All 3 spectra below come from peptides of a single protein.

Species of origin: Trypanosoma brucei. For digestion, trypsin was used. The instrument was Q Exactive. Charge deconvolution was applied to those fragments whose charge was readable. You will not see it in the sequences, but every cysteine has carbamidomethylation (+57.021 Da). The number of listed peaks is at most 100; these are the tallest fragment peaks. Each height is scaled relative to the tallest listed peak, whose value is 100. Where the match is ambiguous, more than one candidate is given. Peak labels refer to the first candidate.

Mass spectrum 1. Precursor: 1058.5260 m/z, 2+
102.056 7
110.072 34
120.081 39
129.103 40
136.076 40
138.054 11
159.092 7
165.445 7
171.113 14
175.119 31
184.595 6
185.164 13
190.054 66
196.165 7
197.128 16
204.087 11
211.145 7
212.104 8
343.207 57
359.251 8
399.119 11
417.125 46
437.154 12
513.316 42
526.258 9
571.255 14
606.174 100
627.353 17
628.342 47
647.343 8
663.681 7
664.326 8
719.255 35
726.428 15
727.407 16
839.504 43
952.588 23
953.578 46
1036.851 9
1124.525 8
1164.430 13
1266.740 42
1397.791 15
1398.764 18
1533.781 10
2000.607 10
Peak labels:
102.056 → immonium E
171.113 → int. GL
175.119 → y1
190.054 → b1
211.145 → int. LP
343.207 → y3
417.125 → int. EDDG
513.316 → y5
606.174 → b5
627.353 → y6
719.255 → b6
726.428 → y7
839.504 → y8
952.588 → y9
1266.740 → y12
1397.791 → y13
Candidate: [+42.0106]-M[+15.9949]EDDGLMSNIIIVNGLPAR
Confidence in the match: secure

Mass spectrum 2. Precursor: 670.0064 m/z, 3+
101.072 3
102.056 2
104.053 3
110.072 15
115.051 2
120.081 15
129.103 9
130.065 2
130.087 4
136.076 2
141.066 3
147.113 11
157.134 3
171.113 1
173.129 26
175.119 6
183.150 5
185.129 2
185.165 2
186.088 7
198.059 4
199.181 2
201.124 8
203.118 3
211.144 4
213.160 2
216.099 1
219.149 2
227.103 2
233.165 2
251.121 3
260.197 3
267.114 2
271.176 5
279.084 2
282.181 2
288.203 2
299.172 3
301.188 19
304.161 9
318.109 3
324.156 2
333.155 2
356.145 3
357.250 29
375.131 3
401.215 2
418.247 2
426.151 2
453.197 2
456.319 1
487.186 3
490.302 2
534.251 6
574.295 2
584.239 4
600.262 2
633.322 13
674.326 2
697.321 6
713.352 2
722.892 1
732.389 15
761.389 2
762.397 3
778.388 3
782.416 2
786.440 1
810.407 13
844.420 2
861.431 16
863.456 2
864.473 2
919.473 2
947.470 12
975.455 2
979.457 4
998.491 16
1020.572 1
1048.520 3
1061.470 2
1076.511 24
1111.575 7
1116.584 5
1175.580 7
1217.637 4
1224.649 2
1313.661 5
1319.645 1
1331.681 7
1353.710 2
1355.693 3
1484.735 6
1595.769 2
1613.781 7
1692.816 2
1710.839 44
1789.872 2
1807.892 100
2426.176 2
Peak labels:
102.056 → immonium E
104.053 → immonium M
110.072 → immonium H
173.129 → a2
175.119 → y1
183.150 → int. LP-CO
201.124 → b2
211.144 → int. LP
227.103 → int. PE
304.161 → y2
324.156 → int. PPE
356.145 → int. PEE
453.197 → int. PPEE
487.186 → int. PEEM
534.251 → y4
574.295 → b10++
584.239 → int. PPEEM
633.322 → y5
697.321 → int. PPEEMI
713.352 → int. PEEMIL
732.389 → y6
861.431 → y7
998.491 → y8
1111.575 → y9
1224.649 → y10
1355.693 → y11
1484.735 → y12
1595.769 → y13-H2O
1613.781 → y13
1692.816 → y14-H2O
1710.839 → y14
1789.872 → y15-H2O
1807.892 → y15
Candidate: SLPPEEMILHEVVTEER
Confidence in the match: secure

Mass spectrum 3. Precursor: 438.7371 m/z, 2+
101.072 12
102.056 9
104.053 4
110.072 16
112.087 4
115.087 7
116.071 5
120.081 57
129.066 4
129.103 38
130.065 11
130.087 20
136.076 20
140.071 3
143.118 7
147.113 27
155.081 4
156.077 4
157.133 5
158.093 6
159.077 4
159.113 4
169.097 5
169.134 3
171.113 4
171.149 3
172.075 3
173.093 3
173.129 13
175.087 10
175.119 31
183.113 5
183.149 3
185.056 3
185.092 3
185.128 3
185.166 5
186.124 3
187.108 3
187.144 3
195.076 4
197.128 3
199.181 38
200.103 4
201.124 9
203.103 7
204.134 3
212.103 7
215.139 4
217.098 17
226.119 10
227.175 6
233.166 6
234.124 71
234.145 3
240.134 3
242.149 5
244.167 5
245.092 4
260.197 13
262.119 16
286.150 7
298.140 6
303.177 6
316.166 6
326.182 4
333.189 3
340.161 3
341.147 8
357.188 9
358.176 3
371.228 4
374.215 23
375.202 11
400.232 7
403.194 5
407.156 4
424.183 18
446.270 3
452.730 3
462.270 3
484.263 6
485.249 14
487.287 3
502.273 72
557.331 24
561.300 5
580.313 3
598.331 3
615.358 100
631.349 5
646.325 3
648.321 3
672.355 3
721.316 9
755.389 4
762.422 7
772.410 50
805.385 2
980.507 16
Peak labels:
101.072 → immonium Q
112.087 → immonium R-NH3
120.081 → immonium F
158.093 → y1-NH3
175.119 → y1
200.103 → int. QA
234.124 → a2
242.149 → int. LQ
245.092 → b2-NH3
262.119 → b2
286.150 → y2-NH3
303.177 → y2
357.188 → b3-H2O
358.176 → b3-NH3
374.215 → y3
375.202 → b3
484.263 → y4-H2O
485.249 → b4-H2O
502.273 → y4
598.331 → y5-NH3
615.358 → y5
762.422 → y6
Candidate: NFLQAQR
Confidence in the match: secure

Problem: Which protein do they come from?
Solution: Translation initiation factor, putative (Tb05.26K5.1010, Q57ZT3).

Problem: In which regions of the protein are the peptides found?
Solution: MEDDGLMSNIIIVNGLPAR (1-19), NFLQAQR (384-390), SLPPEEMILHEVVTEER (672-688).

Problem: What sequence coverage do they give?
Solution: The peptides cover 43 of the 696 residues, i.e. 6%.